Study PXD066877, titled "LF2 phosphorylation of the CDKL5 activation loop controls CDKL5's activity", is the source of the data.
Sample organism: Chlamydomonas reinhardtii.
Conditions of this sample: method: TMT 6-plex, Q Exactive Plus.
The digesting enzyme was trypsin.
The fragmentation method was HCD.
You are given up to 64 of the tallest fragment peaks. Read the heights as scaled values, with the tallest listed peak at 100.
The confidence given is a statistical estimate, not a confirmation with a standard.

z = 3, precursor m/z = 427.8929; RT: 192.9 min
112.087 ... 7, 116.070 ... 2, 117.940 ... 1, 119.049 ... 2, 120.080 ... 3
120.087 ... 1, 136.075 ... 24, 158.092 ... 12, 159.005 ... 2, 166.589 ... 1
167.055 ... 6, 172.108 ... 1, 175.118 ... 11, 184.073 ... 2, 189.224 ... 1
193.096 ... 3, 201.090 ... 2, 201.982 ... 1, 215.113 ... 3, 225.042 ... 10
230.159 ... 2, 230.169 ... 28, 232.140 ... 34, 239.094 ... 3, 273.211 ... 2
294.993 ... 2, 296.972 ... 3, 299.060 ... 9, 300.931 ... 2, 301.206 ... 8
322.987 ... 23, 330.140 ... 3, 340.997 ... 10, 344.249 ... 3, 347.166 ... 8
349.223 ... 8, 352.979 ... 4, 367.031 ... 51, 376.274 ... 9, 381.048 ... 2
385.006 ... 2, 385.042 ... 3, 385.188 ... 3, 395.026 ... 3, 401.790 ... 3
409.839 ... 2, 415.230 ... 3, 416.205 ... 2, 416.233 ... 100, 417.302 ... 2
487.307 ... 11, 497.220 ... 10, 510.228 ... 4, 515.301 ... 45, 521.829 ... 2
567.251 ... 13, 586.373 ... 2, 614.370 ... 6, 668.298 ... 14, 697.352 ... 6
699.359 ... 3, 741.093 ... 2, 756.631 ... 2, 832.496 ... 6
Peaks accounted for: 175.118 is y1, 232.140 is y2, 347.166 is y3, 510.228 is y4, 567.251 is y5, 668.298 is y6, 301.206 is b1, 416.233 is b2, 515.301 is b3, 614.370 is b4, 158.092 is y1-NH3, 215.113 is y2-NH3, 330.140 is y3-NH3, 273.211 is a1, 487.307 is a3, 586.373 is a4, 112.087 is Imm-R-NH3, 136.075 is Imm-Y, 230.169 is intact tag
Shortlist:
  (tmt)-ADVVTGYDGR [very strong]
Modifications: a TMT 6/10/11-plex tag on the N-terminus; Precursor mass error: +0.4 ppm; Explained intensity: 60%; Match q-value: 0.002; Species: Chlamydomonas reinhardtii; Observed mass: 1280.657 Da